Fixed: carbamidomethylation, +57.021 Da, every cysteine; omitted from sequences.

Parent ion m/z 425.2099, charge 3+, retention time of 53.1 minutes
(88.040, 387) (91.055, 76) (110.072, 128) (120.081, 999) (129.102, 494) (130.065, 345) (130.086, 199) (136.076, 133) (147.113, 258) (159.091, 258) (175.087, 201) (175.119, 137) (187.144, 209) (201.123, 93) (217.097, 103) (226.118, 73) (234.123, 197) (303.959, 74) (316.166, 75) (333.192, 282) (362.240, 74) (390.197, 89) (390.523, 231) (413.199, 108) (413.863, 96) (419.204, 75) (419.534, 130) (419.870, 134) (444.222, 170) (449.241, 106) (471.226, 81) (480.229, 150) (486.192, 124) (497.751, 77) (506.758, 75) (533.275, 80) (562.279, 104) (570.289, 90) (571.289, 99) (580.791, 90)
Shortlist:
1) NFDKVLAEWK and an aluminium ion in place of three protons (+23.958 Da), position not fixed by the fragments 90%
Measured neutral mass: 1272.608 Da
Peak annotations: 88.040 = immonium D, 120.081 = immonium F, 129.102 = y1-H2O, 130.086 = y1-NH3, 147.113 = y1, 159.091 = immonium W, 234.123 = a2, 316.166 = y2-NH3, 333.192 = y2, 419.204 = precursor-H2O 3+, 419.534 = precursor-NH3 3+, 419.870 = precursor-NH3 3+ 13C, 449.241 = y7 2+, 486.192 = y3, 497.751 = y8-H2O 2+, 506.758 = y8 2+, 571.289 = y9-H2O 2+

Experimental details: The sample was obtained from Mus musculus. The proteins underwent trypsin digestion. Instrument and fragmentation method: Q Exactive HF, HCD.